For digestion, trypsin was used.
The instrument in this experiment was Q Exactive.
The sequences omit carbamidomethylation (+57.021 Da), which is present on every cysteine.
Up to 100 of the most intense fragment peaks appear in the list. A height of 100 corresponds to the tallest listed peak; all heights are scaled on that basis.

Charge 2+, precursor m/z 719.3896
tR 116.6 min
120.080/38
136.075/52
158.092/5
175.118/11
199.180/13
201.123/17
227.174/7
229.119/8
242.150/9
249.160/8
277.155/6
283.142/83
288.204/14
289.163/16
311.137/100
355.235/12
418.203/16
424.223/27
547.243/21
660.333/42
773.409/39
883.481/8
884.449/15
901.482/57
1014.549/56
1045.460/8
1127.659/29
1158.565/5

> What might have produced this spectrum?
  FYIIQLLEEGGR, probability 99%

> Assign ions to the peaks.
imm. F (120.080), imm. Y (136.075), y1-NH3 (158.092), y1 (175.118), int. II-CO (199.180), int. II (227.174), int. IQ (242.150), int. YI-CO (249.160), int. YI (277.155), a2 (283.142), y3 (289.163), b2 (311.137), int. IIQ (355.235), y4 (418.203), b3 (424.223), y5 (547.243), y6 (660.333), y7 (773.409), y8-H2O (883.481), y8-NH3 (884.449), y8 (901.482), y9 (1014.549), y10 (1127.659)

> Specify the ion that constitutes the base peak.
m/z 311.137 is assigned as b2, that is, the first 2 residues (FY), charge 1+.

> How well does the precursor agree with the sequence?
Calculated m/z: 719.3905; error: -1.2 ppm.

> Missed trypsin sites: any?
No, none.